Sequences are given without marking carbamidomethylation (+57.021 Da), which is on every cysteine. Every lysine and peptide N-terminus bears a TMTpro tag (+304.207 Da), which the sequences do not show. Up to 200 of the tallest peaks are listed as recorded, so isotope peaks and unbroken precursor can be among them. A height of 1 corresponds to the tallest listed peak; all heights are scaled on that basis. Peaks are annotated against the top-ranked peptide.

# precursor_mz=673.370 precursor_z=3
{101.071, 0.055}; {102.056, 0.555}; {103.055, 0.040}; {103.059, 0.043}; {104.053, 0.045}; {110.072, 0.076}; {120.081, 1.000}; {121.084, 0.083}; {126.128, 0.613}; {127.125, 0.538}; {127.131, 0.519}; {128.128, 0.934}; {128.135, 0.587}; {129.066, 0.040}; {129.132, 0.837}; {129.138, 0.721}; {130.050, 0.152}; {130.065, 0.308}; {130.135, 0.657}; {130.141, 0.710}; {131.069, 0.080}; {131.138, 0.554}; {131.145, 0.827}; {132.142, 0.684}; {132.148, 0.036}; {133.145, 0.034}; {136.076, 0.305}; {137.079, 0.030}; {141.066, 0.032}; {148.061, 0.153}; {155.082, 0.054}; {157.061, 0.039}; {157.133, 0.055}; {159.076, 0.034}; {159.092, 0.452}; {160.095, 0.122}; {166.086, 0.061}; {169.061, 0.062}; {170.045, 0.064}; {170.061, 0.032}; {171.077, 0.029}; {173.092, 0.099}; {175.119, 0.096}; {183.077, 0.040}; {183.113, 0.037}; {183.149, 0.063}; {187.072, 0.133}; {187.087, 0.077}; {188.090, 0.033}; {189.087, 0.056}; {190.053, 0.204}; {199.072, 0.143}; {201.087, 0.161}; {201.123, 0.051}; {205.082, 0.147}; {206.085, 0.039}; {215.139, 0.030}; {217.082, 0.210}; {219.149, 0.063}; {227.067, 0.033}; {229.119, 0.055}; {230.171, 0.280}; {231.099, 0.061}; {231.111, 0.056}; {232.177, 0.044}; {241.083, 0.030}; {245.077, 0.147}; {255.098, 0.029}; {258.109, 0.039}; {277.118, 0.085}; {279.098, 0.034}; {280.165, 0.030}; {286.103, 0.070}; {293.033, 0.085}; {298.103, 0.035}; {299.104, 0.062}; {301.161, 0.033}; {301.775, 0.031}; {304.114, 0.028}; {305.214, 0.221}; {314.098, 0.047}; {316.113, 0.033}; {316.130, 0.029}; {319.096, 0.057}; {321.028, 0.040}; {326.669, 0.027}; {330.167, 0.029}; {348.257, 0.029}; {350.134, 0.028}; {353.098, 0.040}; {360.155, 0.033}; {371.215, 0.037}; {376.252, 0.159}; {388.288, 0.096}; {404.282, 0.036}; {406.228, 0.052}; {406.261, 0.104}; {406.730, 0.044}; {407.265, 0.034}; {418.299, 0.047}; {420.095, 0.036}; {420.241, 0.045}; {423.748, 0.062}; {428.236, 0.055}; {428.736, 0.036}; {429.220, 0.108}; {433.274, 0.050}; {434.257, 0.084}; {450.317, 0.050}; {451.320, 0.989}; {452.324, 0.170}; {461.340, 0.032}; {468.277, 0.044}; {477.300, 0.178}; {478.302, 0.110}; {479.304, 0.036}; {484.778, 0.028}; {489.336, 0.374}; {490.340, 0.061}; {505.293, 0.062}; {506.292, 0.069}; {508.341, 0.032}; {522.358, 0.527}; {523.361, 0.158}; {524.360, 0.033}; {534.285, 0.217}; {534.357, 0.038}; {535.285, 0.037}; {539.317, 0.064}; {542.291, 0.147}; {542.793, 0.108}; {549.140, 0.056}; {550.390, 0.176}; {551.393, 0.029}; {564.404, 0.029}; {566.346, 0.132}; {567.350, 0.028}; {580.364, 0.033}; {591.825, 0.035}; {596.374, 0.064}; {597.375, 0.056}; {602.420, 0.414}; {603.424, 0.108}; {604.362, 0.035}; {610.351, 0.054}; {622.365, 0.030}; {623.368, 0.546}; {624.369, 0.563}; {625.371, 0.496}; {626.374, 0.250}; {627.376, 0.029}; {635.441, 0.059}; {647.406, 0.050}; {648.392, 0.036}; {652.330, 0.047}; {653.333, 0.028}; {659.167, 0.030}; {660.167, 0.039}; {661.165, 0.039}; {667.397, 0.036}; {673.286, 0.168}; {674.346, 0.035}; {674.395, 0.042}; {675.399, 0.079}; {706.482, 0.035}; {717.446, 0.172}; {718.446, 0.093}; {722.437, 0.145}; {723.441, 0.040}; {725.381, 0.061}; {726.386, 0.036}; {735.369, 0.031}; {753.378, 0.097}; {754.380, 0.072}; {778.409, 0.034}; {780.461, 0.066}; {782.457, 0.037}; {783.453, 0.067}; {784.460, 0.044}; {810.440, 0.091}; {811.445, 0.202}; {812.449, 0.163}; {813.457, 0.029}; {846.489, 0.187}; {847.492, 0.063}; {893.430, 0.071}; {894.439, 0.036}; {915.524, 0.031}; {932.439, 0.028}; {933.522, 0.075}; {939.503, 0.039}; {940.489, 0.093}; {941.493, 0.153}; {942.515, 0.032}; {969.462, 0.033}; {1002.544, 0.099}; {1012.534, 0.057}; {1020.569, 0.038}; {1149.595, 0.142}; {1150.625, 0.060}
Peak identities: 451.32: y(1) +K | 566.35: y(2) +D | 623.37: y(3) +G | 722.44: y(4) +V | 376.25: b(1) +A | 489.34: b(2) +I | 602.42: b(3) +L | 717.45: b(4) +N[Deamidated] | 846.49: b(5) +E | 933.52: b(6) +S | 1149.60: b(8) +SE | 534.29: y(7)-H2O 2+ | 1002.54: b(7)-H2O | 348.26: a(1) | 461.34: a(2) | 286.10: internal-ESS-H2O | 304.11: internal-ESS | 102.06: imm(E) | 120.08: imm(F) | 305.21: intact tag | 126.13: reporter | 127.13: reporter | 127.13: reporter | 128.13: reporter | 128.14: reporter | 129.13: reporter | 129.14: reporter | 130.14: reporter | 130.14: reporter | 131.14: reporter | 131.15: reporter | 132.14: reporter | 132.15: reporter | 133.15: reporter | 103.06: imm(E) isotope | 121.08: imm(F) isotope | 452.32: y(1) isotope | 490.34: b(2) isotope | 567.35: y(2) isotope | 603.42: b(3) isotope | 718.45: b(4) isotope | 723.44: y(4) isotope | 847.49: b(5) isotope
Proposed peptide: AILN[Deamidated]ESSEFVGDK
How sure: 0.99
Mods: deamidation on N4; Formula: C77[13C]14H146N16[15N]4O30; Calculated mass: 2017.0865 Da; Matched intensity: 54%; Cleavages seen: 11 of 12; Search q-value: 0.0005; Taxon: Arabidopsis thaliana; Precursor neutral mass: 2017.088 Da

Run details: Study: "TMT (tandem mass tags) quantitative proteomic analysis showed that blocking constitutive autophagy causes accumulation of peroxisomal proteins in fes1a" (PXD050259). Taxon: Arabidopsis thaliana. Digestion of the proteins employed trypsin. Precursors were fragmented using HCD; instrument: Q Exactive HF.